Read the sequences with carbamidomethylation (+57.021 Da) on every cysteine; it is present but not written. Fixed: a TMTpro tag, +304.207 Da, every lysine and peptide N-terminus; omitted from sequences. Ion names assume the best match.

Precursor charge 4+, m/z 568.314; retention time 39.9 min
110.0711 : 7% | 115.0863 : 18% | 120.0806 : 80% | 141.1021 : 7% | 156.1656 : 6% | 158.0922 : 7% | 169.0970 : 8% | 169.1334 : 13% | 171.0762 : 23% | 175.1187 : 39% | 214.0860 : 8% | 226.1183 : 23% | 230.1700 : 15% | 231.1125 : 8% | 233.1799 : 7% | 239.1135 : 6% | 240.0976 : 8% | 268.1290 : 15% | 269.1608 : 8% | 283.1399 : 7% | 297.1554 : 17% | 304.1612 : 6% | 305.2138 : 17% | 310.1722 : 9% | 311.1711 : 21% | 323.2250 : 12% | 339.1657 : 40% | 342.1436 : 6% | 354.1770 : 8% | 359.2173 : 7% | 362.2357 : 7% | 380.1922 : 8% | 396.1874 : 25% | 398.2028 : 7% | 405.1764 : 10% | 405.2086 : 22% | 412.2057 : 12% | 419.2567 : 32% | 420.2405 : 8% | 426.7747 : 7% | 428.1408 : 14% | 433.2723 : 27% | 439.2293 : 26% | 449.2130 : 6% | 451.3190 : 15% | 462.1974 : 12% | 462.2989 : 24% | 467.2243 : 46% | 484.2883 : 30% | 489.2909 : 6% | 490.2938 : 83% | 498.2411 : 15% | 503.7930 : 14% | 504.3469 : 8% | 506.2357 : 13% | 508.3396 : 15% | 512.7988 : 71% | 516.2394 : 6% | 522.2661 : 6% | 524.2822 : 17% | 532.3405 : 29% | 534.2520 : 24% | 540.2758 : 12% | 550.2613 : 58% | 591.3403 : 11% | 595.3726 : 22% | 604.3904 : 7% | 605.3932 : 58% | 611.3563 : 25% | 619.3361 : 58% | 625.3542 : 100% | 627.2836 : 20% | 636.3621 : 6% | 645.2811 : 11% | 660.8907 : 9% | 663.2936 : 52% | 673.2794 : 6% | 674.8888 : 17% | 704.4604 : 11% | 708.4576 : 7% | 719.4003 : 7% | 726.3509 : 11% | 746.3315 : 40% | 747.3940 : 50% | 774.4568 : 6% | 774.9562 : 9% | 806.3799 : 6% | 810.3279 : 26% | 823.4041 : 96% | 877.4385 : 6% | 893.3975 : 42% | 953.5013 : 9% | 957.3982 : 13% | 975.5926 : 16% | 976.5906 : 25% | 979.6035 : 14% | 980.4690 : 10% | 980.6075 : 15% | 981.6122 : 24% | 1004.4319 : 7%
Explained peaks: 175.1187 y1, 304.1612 y2, 498.2411 y4, 627.2836 y5, 726.3509 y6, 823.4041 y7, 412.2057 y7^2, 420.2405 b1, 426.7747 b2^2, 484.2883 b3^2, 512.7988 b4^2, 625.3542 b6^2, 674.8888 b7^2, 158.0922 y1-NH3, 806.3799 y7-NH3, 503.7930 b4-H2O^2, 283.1399 int. GPQ, 110.0711 imm. H, 305.2138 intact tag
Best candidate: DKDGPQVVPVEGHER (firm, 99%)
Elemental formula: C86[13C]14H162N24[15N]4O31
Taxon: Homo sapiens
Observed mass: 2269.227 Da
Order not shown by the fragments: P5-Q6, G12-H13

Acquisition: In terms of species, the sample is from Homo sapiens. Proteolytic enzyme: trypsin. The peptide ions were fragmented by HCD; the mass spectrometer was Orbitrap Exploris 480.